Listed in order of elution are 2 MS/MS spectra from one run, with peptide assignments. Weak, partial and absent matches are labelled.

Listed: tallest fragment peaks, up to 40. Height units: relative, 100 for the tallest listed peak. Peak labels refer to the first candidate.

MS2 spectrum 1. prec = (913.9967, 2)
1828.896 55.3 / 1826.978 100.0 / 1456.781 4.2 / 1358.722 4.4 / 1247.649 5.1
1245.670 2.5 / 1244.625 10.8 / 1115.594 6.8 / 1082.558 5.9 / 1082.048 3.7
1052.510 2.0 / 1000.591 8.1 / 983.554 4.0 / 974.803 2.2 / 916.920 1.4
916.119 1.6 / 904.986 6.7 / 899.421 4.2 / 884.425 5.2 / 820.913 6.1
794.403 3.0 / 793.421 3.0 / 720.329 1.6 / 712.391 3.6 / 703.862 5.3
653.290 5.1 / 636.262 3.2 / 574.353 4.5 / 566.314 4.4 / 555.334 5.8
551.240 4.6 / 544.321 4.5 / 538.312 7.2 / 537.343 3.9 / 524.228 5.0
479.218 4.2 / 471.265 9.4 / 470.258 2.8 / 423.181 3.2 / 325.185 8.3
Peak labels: 574.353 y(5), 1000.591 y(9), 1115.594 y(10) +N(deam), 1244.625 y(11) +E, 1456.781 y(13) +VI, 470.258 b(4), 712.391 b(6) +IE, 983.554 y(9)-NH3, 566.314 b(5)-NH3, 1052.510 b(9)-NH3, 904.986 parent-H2O++, 1826.978 parent
Best match: EIQVIEN(deam)NQALADKLK
Posterior probability: 0.50
Runners-up: EIQVIENNQ(deam)ALADKLK (confidence 0.20); EIQVIENN(deam)QALADKLK (confidence 0.15)

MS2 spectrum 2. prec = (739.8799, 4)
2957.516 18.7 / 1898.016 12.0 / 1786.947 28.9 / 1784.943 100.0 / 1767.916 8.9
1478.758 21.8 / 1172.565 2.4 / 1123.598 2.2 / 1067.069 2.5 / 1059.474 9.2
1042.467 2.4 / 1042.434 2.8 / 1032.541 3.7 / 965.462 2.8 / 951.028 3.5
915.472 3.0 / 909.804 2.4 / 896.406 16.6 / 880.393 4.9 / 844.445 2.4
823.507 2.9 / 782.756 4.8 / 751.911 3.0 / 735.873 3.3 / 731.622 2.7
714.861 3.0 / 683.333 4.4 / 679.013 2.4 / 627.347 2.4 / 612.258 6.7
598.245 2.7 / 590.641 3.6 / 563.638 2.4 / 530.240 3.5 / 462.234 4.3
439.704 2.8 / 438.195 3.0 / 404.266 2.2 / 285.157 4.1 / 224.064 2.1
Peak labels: 823.507 y(7), 844.445 y(15)++, 1784.943 y(16) +P, 1898.016 y(17) +I, 1123.598 y(20)++ +NAY, 612.258 b(6), 896.406 b(9) +VNA, 1059.474 b(10) +Y, 1172.565 b(11) +I, 1767.916 y(16)-NH3, 1042.434 b(10)-NH3, 285.157 VNA internal, 462.234 NAYI internal
Best match: LTN(-nh3)GNEVNAYIPGEGHNLQEHSIVLVR
Posterior probability: 0.20
Runners-up: LTNGN(-nh3)EVNAYIPGEGHNLQEHSIVLVR (confidence 0.20)

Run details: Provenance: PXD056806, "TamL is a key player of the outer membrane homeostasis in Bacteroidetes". The sample derives from Flavobacterium johnsoniae. Experimental condition: medium: CYE medium. Proteins were digested with trypsin. The instrument was timsTOF Pro.